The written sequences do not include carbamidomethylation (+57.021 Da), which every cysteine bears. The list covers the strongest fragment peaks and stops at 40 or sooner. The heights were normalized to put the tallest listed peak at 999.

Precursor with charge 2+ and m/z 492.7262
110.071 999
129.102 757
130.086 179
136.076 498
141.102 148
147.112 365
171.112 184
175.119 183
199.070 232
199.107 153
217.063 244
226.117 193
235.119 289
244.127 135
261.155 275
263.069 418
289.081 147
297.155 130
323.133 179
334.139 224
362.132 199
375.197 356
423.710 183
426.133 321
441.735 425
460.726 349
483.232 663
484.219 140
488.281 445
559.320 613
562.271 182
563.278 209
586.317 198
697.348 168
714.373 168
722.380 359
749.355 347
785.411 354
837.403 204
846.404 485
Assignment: M[+15.9949]DYALNNK, firm
Modifications: oxidation on M1
Theoretical neutral mass: 983.4382 Da
Share of listed intensity explained: 46%
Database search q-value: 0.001
Order not shown by the fragments: none
Peak annotations:
147.11	y1
261.16	y2
375.20	y3
488.28	y4
559.32	y5
722.38	y6
837.40	y7
263.07	b2
426.13	b3
129.10	y1-18
130.09	y1-17
244.13	y2-17
199.07	b2-64
362.13	b3-64
460.73	precursor-64(2+)
136.08	immonium Y

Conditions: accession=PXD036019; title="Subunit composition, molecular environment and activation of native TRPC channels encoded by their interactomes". The study's record names Mus musculus and Rattus norvegicus. The proteins had been digested by trypsin.